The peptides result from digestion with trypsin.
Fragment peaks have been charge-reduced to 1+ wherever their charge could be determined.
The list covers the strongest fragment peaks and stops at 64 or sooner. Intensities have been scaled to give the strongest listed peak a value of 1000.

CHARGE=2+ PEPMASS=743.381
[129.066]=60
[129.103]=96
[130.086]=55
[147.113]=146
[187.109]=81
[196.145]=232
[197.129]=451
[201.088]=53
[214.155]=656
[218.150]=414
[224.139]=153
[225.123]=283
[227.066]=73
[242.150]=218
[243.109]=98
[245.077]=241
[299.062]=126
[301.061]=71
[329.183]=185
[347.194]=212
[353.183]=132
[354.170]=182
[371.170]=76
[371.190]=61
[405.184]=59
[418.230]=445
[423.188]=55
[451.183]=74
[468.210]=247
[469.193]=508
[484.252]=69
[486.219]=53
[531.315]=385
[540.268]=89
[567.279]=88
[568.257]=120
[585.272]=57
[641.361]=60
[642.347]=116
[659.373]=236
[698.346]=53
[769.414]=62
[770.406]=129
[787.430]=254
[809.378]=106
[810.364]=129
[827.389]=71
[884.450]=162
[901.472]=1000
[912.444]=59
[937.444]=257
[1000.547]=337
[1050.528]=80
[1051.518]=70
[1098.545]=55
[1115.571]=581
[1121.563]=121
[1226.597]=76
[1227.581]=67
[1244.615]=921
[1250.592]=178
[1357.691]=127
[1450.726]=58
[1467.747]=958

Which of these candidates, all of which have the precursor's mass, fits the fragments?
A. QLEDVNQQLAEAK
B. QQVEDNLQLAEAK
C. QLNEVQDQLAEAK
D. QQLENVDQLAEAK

QLEDVNQQLAEAK (A). Per candidate, the matched b and y ions number 16 for A, 8 for B, 10 for C and 8 for D.

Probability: 99%
Ions assigned:
129.103,y1-H2O
130.086,y1-NH3
147.113,y1
201.088,internal AE
214.155,a2
218.150,y2
224.139,b2-H2O
225.123,b2-NH3
227.066,internal ED-H2O
242.150,b2
243.109,internal NQ
245.077,internal ED
329.183,y3-H2O
347.194,y3
353.183,b3-H2O
354.170,b3-NH3
371.170,internal NQQ
371.190,b3
418.230,y4
468.210,b4-H2O
469.193,b4-NH3
484.252,internal NQQL
486.219,b4
531.315,y5
567.279,b5-H2O
568.257,b5-NH3
641.361,y6-H2O
642.347,y6-NH3
659.373,y6
769.414,y7-H2O
770.406,y7-NH3
787.430,y7
809.378,b7-H2O
810.364,b7-NH3
827.389,b7
884.450,y8-NH3
901.472,y8
937.444,b8-H2O
1000.547,y9
1050.528,b9-H2O
1098.545,y10-NH3
1115.571,y10
1121.563,b10-H2O
1226.597,y11-H2O
1227.581,y11-NH3
1244.615,y11
1250.592,b11-H2O
1357.691,y12